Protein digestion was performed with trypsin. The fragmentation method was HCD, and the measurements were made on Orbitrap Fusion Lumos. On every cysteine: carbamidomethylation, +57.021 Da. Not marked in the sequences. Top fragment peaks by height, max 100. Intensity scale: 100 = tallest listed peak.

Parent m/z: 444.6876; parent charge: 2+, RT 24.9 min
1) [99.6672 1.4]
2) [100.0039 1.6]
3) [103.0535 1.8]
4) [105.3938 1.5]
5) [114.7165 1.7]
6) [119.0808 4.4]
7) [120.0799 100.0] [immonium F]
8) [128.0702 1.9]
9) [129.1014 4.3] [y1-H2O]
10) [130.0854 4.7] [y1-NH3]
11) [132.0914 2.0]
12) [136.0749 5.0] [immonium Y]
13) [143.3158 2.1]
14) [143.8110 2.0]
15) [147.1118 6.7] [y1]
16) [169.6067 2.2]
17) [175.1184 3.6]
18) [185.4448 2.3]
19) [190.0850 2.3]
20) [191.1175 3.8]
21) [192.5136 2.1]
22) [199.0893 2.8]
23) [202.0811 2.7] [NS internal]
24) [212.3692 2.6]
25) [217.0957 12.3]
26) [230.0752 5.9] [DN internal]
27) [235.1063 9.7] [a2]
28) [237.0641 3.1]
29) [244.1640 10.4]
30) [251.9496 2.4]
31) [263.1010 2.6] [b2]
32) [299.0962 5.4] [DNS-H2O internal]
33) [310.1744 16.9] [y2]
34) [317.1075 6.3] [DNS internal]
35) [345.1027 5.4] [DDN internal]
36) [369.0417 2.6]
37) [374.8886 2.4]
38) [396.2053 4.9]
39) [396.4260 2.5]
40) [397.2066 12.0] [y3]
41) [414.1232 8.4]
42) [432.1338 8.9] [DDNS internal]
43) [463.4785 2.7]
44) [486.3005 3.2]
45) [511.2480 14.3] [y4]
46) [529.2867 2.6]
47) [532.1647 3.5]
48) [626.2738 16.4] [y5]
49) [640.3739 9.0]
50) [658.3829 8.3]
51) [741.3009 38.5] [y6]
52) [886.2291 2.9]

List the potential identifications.
* FDDNSYK (prob. 0.99)

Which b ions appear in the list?
b2.

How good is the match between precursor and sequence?
Theory gives m/z 444.6903; the error is then -6.1 ppm.